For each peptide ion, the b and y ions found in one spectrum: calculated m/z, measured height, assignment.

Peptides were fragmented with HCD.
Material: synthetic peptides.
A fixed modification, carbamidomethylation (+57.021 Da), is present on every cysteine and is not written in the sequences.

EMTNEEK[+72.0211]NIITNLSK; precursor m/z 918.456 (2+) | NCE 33
147.113 35 y1
234.145 52 y2
261.090 18 b2
347.229 25 y3
362.138 6 b3
461.272 37 y4
476.181 7 b4
562.320 100 y5
605.224 8 b5
675.404 72 y6
788.488 28 y7
902.531 65 y8
1102.647 50 y9
1161.509 7 b9
1231.689 38 y10
1360.732 27 y11
1474.775 11 y12
1575.822 10 y13

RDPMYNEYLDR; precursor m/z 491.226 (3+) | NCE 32
175.119 71 y1
202.119 3 y3(2+)
272.135 16 b2
290.146 25 y2
369.188 36 b3
389.171 1 b6(2+)
403.230 84 y3
453.692 3 b7(2+)
500.229 100 b4
552.245 1 y8(2+)
566.293 57 y4
663.292 42 b5
695.336 29 y5
777.335 10 b6
809.379 22 y6
906.377 15 b7
972.442 4 y7

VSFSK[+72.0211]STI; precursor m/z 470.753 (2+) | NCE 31
132.102 100 y1
187.108 53 b2
233.150 42 y2
304.169 1 y5(2+)
311.166 4 b5(2+)
320.182 4 y3
334.176 5 b3
354.682 1 b6(2+)
405.206 1 b7(2+)
421.208 11 b4
520.298 5 y4
607.330 1 y5
621.324 11 b5
708.356 2 b6
754.398 2 y6
809.404 11 b7

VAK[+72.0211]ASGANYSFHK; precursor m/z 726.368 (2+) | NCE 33
147.113 6 y1
171.113 14 b2
284.172 28 y2
329.182 1 b7(2+)
371.229 81 b3
431.240 14 y3
442.266 7 b4
462.222 1 y8(2+)
505.738 2 y9(2+)
518.272 18 y4
529.298 1 b5
541.257 2 y10(2+)
586.320 1 b6
641.315 18 y11(2+)
657.357 1 b7
676.833 7 y12(2+)
681.336 10 y5
795.378 14 y6
866.416 10 y7
923.437 36 y8
934.463 1 b9
1010.469 96 y9
1021.495 1 b10
1081.506 100 y10
1281.622 15 y11
1352.659 3 y12

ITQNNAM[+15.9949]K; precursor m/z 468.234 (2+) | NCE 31
147.113 24 y1
215.139 53 b2
294.148 18 y2
361.169 11 y6(2+)
365.185 17 y3
411.692 22 y7(2+)
479.228 15 y4
571.283 3 b5
593.271 62 y5
642.321 1 b6
721.330 63 y6
789.356 1 b7
822.377 100 y7

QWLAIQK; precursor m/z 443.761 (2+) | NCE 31
147.113 49 y1
275.171 42 y2
286.692 7 y5(2+)
315.145 7 b2
379.732 1 y6(2+)
388.255 44 y3
428.229 6 b3
459.293 100 y4
499.266 6 b4
572.377 66 y5
740.409 4 b6
758.456 10 y6

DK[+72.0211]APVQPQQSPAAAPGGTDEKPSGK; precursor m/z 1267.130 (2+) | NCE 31
316.150 23 b2
387.187 80 b3
388.219 60 y4
484.240 6 b4
516.314 19 y5
583.309 16 b5
645.357 12 y6
711.367 15 b6
760.384 2 y7
808.407 4 b16(2+)
911.950 40 y19(2+)
918.453 5 y9
1064.537 11 b9
1072.527 100 y11
1073.524 42 b21(2+)
1074.040 78 y22(2+)
1109.559 20 y23(2+)
1143.564 9 y12
1151.569 14 b10
1209.617 2 y24(2+)
1214.601 6 y13
1248.622 3 b11
1285.638 1 y14
1382.691 27 y15
1461.733 18 b14
1469.723 41 y16
1597.782 2 y17
1725.840 2 y18
1773.877 3 b18
1822.893 82 y19

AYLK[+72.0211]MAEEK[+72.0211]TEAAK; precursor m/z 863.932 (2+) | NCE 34
147.113 39 y1
218.150 38 y2
235.108 100 b2
289.187 16 y3
348.192 37 b3
418.230 21 y4
519.277 18 y5
548.308 11 b4
719.393 26 y6
848.436 33 y7
977.479 23 y8
1048.516 67 y9
1179.556 51 y10
1379.672 16 y11

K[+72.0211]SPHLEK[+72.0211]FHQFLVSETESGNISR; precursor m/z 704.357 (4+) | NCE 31
175.119 20 y1
193.108 1 b3(2+)
245.143 2 y4(2+)
262.151 23 y2
288.155 8 b2
317.169 2 y6(2+)
318.179 1 b5(2+)
322.175 1 b7(3+)
371.198 1 b8(3+)
375.235 12 y3
381.691 1 y7(2+)
432.215 3 y8(2+)
459.570 3 b10(3+)
482.759 1 b7(2+)
489.278 17 y4
508.593 6 b11(3+)
522.267 5 b4
546.299 50 y5
556.293 1 b8(2+)
579.310 1 b13(3+)
608.321 2 b14(3+)
624.822 7 b9(2+)
633.331 100 y6
635.351 9 b5
684.345 1 y17(3+)
685.018 1 b16(3+)
688.852 11 b10(2+)
727.359 1 y18(3+)
762.374 64 y7
762.386 64 b11(2+)
764.394 4 b6
818.928 59 b12(2+)
863.422 17 y8
868.462 37 b13(2+)
911.978 11 b14(2+)
964.510 3 b7
976.499 9 b15(2+)
992.464 3 y9
1027.023 3 b16(2+)
1079.496 3 y10
1090.535 1 y18(2+)
1091.544 1 b17(2+)
1111.578 2 b8
1163.571 1 b19(2+)
1178.565 1 y11
1220.593 2 b20(2+)
1248.637 5 b9
1376.696 1 b10
1636.848 1 b12

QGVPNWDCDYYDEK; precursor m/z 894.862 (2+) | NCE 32
147.113 16 y1
186.087 49 b2
276.155 22 y2
285.156 100 b3
391.182 13 y3
496.687 3 y7(2+)
554.246 20 y4
647.240 6 y9(2+)
682.331 2 b6
704.262 1 y10(2+)
717.309 27 y5
752.788 29 y11(2+)
797.358 5 b7
832.336 3 y6
992.367 14 y7
1107.394 9 y8
1293.473 8 y9
1407.516 3 y10
1504.568 34 y11

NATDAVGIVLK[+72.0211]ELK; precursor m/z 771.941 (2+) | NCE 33
147.113 10 y1
186.087 31 b2
260.197 10 y2
287.135 9 b3
389.239 12 y3
402.162 11 b4
473.199 16 b5
572.267 4 b6
589.356 22 y4
702.440 22 y5
801.508 32 y6
914.592 16 y7
971.614 100 y8
1070.682 36 y9
1141.719 18 y10
1256.746 23 y11
1357.794 20 y12

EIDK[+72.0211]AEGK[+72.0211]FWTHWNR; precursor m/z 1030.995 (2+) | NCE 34
175.119 31 y1
243.134 9 b2
289.162 32 y2
358.161 4 b3
475.241 49 y3
558.277 11 b4
612.300 60 y4
629.314 10 b5
652.320 6 y9(2+)
713.348 60 y5
716.841 3 y10(2+)
752.360 6 y11(2+)
758.357 7 b6
852.418 14 y12(2+)
899.427 58 y6
1015.494 9 b8
1046.495 76 y7
1162.563 4 b9
1246.612 22 y8
1303.633 100 y9
1432.676 79 y10
1503.713 64 y11
1703.829 10 y12
1818.856 12 y13

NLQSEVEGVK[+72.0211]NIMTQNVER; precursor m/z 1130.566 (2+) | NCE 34
175.119 37 y1
228.134 27 b2
304.162 14 y2
356.193 38 b3
403.230 8 y3
443.225 11 b4
517.273 22 y4
572.267 10 b5
645.331 18 y5
671.336 9 b6
746.379 47 y6
800.378 3 b7
857.400 5 b8
877.420 67 y7
990.504 26 y8
1104.547 64 y9
1270.627 3 b11
1304.663 100 y10
1403.731 17 y11
1460.753 100 y12
1589.795 77 y13
1688.864 34 y14
1817.906 10 y15
1904.938 20 y16